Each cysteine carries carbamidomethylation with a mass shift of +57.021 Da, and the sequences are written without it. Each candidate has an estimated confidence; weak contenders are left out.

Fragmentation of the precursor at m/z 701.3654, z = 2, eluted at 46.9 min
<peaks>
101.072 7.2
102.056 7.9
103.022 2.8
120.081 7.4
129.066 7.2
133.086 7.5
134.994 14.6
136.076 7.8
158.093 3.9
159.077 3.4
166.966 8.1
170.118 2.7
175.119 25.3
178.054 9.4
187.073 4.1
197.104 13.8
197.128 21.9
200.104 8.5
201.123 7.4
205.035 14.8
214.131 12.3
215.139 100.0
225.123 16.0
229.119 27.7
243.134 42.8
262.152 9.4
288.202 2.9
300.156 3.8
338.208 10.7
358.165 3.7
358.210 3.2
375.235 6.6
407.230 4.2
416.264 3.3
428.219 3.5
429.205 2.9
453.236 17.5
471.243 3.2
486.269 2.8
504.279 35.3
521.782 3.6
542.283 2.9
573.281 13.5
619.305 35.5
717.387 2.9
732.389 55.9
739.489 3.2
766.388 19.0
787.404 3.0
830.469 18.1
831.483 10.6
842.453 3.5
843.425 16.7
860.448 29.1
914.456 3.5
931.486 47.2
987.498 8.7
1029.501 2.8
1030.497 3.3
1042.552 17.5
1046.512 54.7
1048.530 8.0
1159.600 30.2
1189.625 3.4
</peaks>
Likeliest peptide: EILDAQLDELSR, probability 0.99
Chemical formula: C59H100N16O23
Calculated monoisotopic mass: 1400.7147 Da
Precursor error: +1.1 ppm
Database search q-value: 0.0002
Protein match: Probable helicase senataxin (Setx, A2AKX3)
Location: 2061-2072
Taxon: Mus musculus
Order not fixed by the main ion series: E1-I2
Peak labels: 101.072 (imm Q); 102.056 (a1); 158.093 (y1-NH3); 159.077 (internal DA-CO); 175.119 (y1); 187.073 (internal DA); 200.104 (internal AQ); 201.123 (internal LS); 215.139 (a2); 225.123 (b2-H2O); 229.119 (internal LD); 243.134 (b2); 262.152 (y2); 300.156 (internal LDA); 338.208 (b3-H2O); 358.210 (y3-NH3); 375.235 (y3); 453.236 (b4-H2O); 471.243 (b4); 486.269 (y4-H2O); 504.279 (y4); 542.283 (b5); 619.305 (y5); 732.389 (y6); 843.425 (y7-NH3); 860.448 (y7); 914.456 (y8-NH3); 931.486 (y8); 1046.512 (y9); 1159.600 (y10)

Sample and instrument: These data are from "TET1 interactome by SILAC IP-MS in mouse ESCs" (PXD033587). Biological source: Mus musculus. Sample conditions: material: embryonic stem cells; silac mix: Tet1 FLAG IP (light) vs empty vector IP (heavy). Digestion of the proteins employed trypsin. Fragmentation: HCD; instrument: LTQ Orbitrap Velos.